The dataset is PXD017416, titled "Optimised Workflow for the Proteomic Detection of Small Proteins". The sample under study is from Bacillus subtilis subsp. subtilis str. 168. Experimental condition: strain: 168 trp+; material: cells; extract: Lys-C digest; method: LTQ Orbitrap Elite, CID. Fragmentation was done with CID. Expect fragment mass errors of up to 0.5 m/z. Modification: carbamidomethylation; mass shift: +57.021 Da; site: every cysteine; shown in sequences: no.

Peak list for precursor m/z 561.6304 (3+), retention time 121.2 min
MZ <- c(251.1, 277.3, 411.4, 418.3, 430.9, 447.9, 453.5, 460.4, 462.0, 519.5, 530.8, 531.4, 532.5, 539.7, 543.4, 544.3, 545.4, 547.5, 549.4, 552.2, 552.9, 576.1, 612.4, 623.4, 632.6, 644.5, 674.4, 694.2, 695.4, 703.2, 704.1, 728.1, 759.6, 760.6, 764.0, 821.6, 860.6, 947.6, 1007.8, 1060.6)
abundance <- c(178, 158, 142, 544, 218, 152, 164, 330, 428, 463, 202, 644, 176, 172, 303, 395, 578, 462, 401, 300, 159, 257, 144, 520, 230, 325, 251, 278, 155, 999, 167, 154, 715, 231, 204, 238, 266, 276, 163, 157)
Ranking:
- [Carbamyl]-IDVSKFDVIYGGAQK, probability 30%
- IDVSK[Carbamyl]FDVIYGGAQK, probability 5%
The site of the modification is ambiguous.
Measured neutral mass: 1681.869 Da
Assignments (best match): [(418.3, "y8²⁺"), (460.4, "y5"), (530.8, "b9²⁺"), (549.4, "y10²⁺"), (612.4, "b10²⁺"), (623.4, "y6"), (764.0, "y14²⁺"), (947.6, "b8"), (1060.6, "b9")]